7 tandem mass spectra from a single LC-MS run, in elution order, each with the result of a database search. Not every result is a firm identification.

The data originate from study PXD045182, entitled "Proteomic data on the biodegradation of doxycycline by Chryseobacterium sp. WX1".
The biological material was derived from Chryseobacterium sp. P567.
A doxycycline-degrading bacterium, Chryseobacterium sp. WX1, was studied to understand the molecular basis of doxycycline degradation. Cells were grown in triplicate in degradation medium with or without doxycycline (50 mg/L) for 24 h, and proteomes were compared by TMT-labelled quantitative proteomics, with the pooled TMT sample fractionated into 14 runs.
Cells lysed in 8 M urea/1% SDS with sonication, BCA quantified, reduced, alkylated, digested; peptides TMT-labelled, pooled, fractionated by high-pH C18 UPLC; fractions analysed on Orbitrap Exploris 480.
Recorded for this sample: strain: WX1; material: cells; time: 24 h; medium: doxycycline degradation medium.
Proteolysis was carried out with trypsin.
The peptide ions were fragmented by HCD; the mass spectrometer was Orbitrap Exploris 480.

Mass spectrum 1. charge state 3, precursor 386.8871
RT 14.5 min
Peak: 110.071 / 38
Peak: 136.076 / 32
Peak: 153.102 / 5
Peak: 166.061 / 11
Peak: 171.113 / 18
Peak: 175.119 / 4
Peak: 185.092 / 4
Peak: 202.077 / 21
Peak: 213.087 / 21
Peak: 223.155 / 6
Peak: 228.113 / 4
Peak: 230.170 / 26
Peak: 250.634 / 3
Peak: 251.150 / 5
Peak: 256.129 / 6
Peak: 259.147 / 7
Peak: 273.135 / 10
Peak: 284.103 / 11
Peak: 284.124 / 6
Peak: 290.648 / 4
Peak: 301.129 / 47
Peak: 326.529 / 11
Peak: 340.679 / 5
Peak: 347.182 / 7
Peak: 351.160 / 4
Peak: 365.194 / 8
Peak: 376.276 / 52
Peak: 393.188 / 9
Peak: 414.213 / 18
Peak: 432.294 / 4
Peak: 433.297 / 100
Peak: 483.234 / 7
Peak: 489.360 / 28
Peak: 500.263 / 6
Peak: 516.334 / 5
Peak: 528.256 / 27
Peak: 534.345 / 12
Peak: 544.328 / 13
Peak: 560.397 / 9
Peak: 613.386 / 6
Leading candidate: YHINPTGK(+229.16)
Probability correct: 99%
What each peak is: y1 (376.276) | y2 (433.297) | y3 (534.345) | b2 (301.129) | b3 (414.213) | b4 (528.256) | y3-H2O (516.334) | y4-H2O (613.386) | a2 (273.135) | a4 (500.263) | HI-CO internal (223.155) | HI internal (251.150) | PTG internal (256.129) | HIN internal (365.194) | immonium H (110.071) | immonium Y (136.076) | intact tag (230.170)

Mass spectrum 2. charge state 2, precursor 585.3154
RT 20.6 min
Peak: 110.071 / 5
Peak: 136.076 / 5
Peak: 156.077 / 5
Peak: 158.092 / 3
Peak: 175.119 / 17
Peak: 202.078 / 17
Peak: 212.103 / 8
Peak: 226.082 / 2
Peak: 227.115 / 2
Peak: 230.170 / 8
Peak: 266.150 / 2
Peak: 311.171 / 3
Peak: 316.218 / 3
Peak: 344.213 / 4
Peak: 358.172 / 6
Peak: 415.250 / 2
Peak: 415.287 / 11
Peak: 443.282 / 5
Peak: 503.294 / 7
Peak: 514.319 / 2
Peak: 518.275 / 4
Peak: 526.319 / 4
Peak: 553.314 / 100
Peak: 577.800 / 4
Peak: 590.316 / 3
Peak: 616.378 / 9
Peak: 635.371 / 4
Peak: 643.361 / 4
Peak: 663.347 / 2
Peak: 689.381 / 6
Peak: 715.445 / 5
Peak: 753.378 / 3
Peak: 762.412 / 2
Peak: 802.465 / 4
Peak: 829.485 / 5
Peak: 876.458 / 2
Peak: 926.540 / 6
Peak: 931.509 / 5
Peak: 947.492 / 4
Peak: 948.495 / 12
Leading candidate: (+229.16)-NVM(+15.99)YLER
Probability correct: 70%
What each peak is: y1 (175.119) | b1 (344.213) | b2 (443.282) | b3 (590.316) | b4 (753.378) | y1-NH3 (158.092) | y5-CH4SO (663.347) | y6-CH4SO (762.412) | b3-CH4SO (526.319) | b4-CH4SO (689.381) | b5-CH4SO (802.465) | b6-CH4SO (931.509) | a1 (316.218) | a2 (415.287) | parent-CH4SO(2+) (553.314) | immonium Y (136.076) | intact tag (230.170)

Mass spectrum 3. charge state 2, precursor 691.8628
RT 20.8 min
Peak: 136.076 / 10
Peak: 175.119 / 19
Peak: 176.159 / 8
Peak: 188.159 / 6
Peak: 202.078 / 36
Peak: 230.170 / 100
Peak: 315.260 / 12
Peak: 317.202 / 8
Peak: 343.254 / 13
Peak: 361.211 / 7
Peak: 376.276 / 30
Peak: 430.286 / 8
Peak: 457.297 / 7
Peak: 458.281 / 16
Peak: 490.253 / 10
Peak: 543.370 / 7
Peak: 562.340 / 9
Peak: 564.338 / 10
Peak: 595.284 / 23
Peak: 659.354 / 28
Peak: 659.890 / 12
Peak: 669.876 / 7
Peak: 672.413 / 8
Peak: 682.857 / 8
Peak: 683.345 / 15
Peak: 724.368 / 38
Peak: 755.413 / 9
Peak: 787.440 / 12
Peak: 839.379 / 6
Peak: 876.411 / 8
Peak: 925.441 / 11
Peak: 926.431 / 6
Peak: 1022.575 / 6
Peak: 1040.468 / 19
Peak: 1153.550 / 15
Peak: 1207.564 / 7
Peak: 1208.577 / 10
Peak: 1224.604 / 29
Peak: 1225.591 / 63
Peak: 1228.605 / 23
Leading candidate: (+229.16)-LNSN(+0.98)C(+57.02)GMK(+229.16)
Probability correct: 60%
Competing matches: (+229.16)-LN(+0.98)SNC(+57.02)GMK(+229.16) 40%
The site of the modification is ambiguous.
What each peak is under the best match: y1 (376.276) | y3 (564.338) | y4 (724.368) | y6 (926.431) | y7 (1040.468) | b1 (343.254) | b2 (457.297) | b4 (659.354) | b6 (876.411) | a1 (315.260) | parent-H2O(2+) (682.857) | parent-NH3(2+) (683.345) | intact tag (230.170)

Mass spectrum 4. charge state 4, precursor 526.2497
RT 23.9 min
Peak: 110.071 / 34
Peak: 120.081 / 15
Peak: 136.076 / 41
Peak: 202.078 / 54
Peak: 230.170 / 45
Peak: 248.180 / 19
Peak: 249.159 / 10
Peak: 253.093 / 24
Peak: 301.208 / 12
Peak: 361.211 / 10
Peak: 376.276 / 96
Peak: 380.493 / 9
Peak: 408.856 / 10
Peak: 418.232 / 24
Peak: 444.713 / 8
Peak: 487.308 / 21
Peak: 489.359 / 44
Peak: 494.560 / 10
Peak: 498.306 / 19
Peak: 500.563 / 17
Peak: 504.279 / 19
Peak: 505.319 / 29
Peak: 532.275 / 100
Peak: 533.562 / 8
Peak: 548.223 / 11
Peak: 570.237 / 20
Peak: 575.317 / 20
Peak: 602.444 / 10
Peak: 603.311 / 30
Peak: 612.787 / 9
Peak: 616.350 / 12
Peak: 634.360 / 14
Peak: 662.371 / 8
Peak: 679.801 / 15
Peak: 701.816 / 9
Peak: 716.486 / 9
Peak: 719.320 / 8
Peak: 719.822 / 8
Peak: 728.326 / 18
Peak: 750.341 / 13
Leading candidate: (+229.16)-MGNAPGTENLSEEEK(+229.16) with a calcium ion in place of two protons (+37.947 Da) (unlocalised)
Probability correct: 90%
What each peak is: y1 (376.276) | y2 (505.319) | y3 (634.360) | y10(2+) (701.816) | y11(2+) (750.341) | b1 (361.211) | b2 (418.232) | b3 (532.275) | b4 (603.311) | y2-H2O (487.308) | y3-H2O (616.350) | a3 (504.279) | a4 (575.317) | intact tag (230.170)

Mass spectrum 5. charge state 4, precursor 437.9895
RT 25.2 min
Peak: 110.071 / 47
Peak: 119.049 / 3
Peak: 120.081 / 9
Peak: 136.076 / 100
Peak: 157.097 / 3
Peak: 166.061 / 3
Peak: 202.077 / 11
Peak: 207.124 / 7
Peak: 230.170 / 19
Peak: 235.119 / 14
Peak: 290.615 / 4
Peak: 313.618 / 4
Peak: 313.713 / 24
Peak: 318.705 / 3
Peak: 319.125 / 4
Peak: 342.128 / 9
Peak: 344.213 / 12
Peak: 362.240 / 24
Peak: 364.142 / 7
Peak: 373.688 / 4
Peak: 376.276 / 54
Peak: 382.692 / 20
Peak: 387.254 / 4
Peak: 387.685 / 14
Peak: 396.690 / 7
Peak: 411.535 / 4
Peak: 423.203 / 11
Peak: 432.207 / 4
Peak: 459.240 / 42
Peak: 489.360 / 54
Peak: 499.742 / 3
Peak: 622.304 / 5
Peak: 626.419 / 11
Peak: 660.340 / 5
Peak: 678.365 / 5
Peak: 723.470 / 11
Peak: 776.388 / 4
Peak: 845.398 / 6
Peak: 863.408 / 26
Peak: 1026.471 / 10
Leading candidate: (+229.16)-NDYT(-18.01)SAYPHLK(+229.16)
Probability correct: 55%
Competing matches: (+229.16)-NDYTS(-18.01)AYPHLK(+229.16) 35%
The site of the modification is ambiguous.
What each peak is under the best match: y1 (376.276) | y2 (489.360) | y3 (626.419) | y3(2+) (313.713) | y4 (723.470) | y4(2+) (362.240) | b1 (344.213) | b2 (459.240) | b3 (622.304) | b6 (863.408) | b7 (1026.471) | b6-H2O (845.398) | PH-CO internal (207.124) | PH internal (235.119) | immonium H (110.071) | immonium Y (136.076) | intact tag (230.170)

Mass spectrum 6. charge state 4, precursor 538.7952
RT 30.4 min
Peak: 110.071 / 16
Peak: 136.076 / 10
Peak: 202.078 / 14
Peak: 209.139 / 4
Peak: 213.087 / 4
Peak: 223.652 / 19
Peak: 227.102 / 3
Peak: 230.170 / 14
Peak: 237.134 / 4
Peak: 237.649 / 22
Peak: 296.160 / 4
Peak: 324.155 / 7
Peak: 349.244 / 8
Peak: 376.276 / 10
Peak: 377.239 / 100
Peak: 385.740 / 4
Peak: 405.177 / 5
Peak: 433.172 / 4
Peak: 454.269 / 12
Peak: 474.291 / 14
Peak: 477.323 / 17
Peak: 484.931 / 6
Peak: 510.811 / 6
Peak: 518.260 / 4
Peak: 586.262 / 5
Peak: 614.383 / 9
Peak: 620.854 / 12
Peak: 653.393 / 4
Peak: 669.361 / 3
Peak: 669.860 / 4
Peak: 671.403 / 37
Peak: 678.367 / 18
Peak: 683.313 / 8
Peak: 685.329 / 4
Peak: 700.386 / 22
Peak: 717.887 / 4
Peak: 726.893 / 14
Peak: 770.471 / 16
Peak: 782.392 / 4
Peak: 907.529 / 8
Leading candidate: (+229.16)-FPPEPN(+0.98)GYLHVGHTK(+229.16)
Probability correct: 98%
What each peak is: y1 (376.276) | y2 (477.323) | y3 (614.383) | y4 (671.403) | y5 (770.471) | y5(2+) (385.740) | y6 (907.529) | y6(2+) (454.269) | y7(2+) (510.811) | y9(2+) (620.854) | y10(2+) (678.367) | y11(2+) (726.893) | y11(3+) (484.931) | b1 (377.239) | b2 (474.291) | b4 (700.386) | y4-H2O (653.393) | y10-H2O(2+) (669.361) | y10-NH3(2+) (669.860) | y11-H2O(2+) (717.887) | a1 (349.244) | HV-CO internal (209.139) | PN(+0.98) internal (213.087) | PE internal (227.102) | HV internal (237.134) | PPE internal (324.155) | PN(+0.98)GY internal (433.172) | PN(+0.98)GYLH internal (683.313) | immonium H (110.071) | immonium Y (136.076) | intact tag (230.170)

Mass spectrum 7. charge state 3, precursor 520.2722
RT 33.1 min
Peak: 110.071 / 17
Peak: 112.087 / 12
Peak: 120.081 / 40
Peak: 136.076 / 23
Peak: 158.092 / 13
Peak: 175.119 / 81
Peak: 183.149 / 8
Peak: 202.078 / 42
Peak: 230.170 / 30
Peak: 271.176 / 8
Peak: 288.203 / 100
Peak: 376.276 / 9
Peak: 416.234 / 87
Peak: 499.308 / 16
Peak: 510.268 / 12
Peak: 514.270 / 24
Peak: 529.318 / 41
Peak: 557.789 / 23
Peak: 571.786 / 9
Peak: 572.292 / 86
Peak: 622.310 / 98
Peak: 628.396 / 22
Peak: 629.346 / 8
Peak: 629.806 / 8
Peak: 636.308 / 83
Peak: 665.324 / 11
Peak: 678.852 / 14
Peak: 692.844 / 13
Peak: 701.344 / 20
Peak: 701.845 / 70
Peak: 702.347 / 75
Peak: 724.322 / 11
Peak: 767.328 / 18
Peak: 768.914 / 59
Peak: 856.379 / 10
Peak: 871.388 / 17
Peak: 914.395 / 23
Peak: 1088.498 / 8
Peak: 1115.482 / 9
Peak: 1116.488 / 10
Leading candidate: (+229.16)-ADLVFGSNSELR, carrying a sodium ion in place of a proton (+21.982 Da) at an undetermined site
Probability correct: 90%
What each peak is: y1 (175.119) | y2 (288.203) | y10(2+) (572.292) | y11(2+) (629.806) | b2 (416.234) | b3 (529.318) | y1-NH3 (158.092) | y2-NH3 (271.176) | y7-NH3 (767.328) | y8-NH3 (914.395) | parent-H2O(3+) (514.270) | immonium R-NH3 (112.087) | immonium F (120.081) | intact tag (230.170)